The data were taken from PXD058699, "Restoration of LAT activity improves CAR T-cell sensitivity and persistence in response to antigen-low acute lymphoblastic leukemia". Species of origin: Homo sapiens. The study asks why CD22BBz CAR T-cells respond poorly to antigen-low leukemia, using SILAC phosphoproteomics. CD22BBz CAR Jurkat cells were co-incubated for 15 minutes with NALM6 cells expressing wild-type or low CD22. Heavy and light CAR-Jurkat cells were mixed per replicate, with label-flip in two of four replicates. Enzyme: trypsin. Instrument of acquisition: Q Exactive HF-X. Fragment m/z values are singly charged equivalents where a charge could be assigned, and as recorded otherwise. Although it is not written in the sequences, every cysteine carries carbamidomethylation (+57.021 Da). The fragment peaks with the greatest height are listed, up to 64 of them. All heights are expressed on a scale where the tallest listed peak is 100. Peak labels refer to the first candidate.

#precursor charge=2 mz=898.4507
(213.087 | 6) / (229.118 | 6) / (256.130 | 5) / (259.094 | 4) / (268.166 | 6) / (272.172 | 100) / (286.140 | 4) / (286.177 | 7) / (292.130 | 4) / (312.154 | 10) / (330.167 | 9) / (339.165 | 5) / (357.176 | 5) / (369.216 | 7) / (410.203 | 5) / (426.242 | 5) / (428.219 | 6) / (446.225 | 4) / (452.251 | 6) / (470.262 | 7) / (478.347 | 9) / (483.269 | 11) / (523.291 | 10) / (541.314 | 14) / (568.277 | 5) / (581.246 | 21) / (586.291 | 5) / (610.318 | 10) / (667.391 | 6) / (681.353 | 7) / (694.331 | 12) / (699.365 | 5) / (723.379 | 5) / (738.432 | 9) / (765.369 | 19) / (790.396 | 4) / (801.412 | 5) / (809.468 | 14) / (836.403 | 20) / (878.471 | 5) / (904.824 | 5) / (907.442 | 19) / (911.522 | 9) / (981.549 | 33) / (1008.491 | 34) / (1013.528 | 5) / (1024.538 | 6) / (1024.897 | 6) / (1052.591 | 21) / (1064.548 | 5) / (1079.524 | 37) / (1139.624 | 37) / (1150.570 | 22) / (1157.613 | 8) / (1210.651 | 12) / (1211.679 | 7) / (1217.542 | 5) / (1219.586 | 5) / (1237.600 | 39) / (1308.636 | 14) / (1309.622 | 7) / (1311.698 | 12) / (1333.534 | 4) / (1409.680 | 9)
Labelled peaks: y2 +PR (272.17); y5 +GAT(ph) (581.25); y6 +I (694.33); y7 +A (765.37); y8 +A (836.40); y9 +A (907.44); y10 +T (1008.49); y11 +A (1079.52); y12 +A (1150.57); y13 +S (1237.60); y14 +A (1308.64); y15 +T (1409.68); b3 +IAT (286.18); y5-H3PO4 (483.27); y7-H3PO4 (667.39); y8-H3PO4 (738.43); y9-H3PO4 (809.47); y11-H3PO4 (981.55); y12-H3PO4 (1052.59); y13-H3PO4 (1139.62); y13-H2O (1219.59); y14-H3PO4 (1210.65); y15-H3PO4 (1311.70); b3-H2O (268.17); b4-H2O (369.22); b5-H2O (470.26); b8-H2O (699.37); b12-H2O (1013.53)
Interpretation: IATTTASAATAAAIGAT(ph)PR (almost certain, 99%)
Mods: phosphorylation on T17; Molecular formula: C72H127N22O29P; Calculated monoisotopic mass: 1794.8877 Da; Precursor mass error: -0.5 ppm; Share of listed intensity explained: 71%; Bond coverage: 13 of 18; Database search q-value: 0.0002; Protein match: Nuclear mitotic apparatus protein 1 (NUMA1, Q14980); Protein's organism: Homo sapiens; Neutral mass: 1794.887 Da; Order not fixed by the main ion series: I1-T3, G15-T17, P18-R19